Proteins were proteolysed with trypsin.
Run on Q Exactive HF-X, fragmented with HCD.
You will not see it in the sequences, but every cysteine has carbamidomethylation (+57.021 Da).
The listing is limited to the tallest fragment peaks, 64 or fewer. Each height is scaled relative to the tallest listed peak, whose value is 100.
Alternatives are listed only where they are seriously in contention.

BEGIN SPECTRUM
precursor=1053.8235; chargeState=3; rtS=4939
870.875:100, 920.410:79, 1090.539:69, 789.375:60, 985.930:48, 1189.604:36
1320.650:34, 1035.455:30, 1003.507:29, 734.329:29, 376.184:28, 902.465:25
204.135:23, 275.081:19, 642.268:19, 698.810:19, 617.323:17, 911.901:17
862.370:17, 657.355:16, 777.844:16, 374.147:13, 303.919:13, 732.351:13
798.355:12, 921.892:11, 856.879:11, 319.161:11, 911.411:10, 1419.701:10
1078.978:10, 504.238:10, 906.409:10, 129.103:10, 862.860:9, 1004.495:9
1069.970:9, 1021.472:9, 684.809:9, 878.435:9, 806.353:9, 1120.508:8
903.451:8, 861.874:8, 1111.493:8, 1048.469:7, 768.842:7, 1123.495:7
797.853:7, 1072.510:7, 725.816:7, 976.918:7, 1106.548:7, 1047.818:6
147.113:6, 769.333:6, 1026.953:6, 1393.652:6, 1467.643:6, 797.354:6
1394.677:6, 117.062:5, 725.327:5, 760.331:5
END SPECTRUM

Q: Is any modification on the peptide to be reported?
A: Affirmative: deamidation on N28.

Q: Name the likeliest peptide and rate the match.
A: CNVSSLHTSHCLASGEVMVSTLGDLQGN[Deamidated]GK
P(correct): 99%

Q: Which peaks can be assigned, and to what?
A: 870.88 -> b16^2+, 920.41 -> b17^2+, 1090.54 -> y11, 789.38 -> y8, 985.93 -> b18^2+, 1189.60 -> y12, 1320.65 -> y13, 1035.46 -> b19^2+, 1003.51 -> y10, 734.33 -> b13^2+, 376.18 -> y4, 902.47 -> y9, 204.14 -> y2, 275.08 -> b2, 642.27 -> b11^2+, 698.81 -> b12^2+, 617.32 -> y6, 911.90 -> b17-NH3^2+, 862.37 -> b16-NH3^2+, 777.84 -> b14^2+, 374.15 -> b3, 732.35 -> y7, 798.36 -> b7, 319.16 -> y3, 911.41 -> b17-H2O^2+, 1419.70 -> y14, 1078.98 -> b20^2+, 504.24 -> y5, 129.10 -> y1-H2O, 1069.97 -> b20-H2O^2+, 806.35 -> b15^2+, 1120.51 -> b21-H2O^2+, 861.87 -> b16-H2O^2+, 768.84 -> b14-H2O^2+, 1123.50 -> b10, 797.85 -> b15-H2O^2+ isotope, 725.82 -> b13-NH3^2+, 976.92 -> b18-H2O^2+, 1047.82 -> precursor-H2O^3+, 147.11 -> y1, 769.33 -> b14-NH3^2+, 1026.95 -> b19-NH3^2+, 1393.65 -> y27^2+, 1467.64 -> b13, 797.35 -> b15-H2O^2+, 725.33 -> b13-H2O^2+

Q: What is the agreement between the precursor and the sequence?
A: Calculated m/z: 1053.8216; error: +1.8 ppm.